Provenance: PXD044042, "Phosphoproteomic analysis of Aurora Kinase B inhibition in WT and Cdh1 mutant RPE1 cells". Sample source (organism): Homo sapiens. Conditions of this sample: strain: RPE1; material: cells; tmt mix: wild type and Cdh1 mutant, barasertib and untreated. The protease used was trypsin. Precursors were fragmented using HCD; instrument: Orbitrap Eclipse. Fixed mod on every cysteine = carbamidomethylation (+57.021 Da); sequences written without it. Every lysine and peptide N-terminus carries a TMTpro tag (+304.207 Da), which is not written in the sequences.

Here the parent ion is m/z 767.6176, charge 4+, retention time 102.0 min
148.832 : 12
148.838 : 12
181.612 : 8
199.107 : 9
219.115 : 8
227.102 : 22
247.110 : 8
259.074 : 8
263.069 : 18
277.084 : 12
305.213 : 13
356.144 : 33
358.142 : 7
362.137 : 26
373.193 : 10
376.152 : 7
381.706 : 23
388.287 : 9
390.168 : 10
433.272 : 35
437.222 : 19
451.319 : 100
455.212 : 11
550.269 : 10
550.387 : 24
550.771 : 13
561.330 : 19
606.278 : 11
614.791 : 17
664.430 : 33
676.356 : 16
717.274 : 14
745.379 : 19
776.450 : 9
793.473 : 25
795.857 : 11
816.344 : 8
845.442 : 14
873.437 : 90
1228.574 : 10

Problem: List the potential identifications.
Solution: {"QQDS(ph)QPEEVM(ox)DVLEM(ox)VENVK": 0.99}

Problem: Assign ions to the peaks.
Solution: y1 at 451.32 | y2 at 550.39 | y3 at 664.43 | y4 at 793.47 | b1 at 433.27 | b2 at 561.33 | b3 at 676.36 | y4-NH3 at 776.45 | b4-H3PO4 at 745.38 | b5-H3PO4 at 873.44 | b8-H3PO4 at 1228.57 | internal-PE-CO at 199.11 | internal-VM(ox)-CO at 219.12 | internal-PE at 227.10 | internal-VM(ox) at 247.11 | internal-EM(ox)-H2O at 259.07 | internal-M(ox)D at 263.07 | internal-EM(ox) at 277.08 | internal-PEE at 356.14 | internal-EVM(ox)-H2O at 358.14 | internal-VM(ox)D at 362.14 | internal-EVM(ox) at 376.15 | internal-LEM(ox) at 390.17 | internal-PEEV at 455.21 | internal-PEEVM(ox)D at 717.27 | whole tag at 305.21

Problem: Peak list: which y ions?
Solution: y1, y2, y3 and y4.

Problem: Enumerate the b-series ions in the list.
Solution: b1, b2 and b3.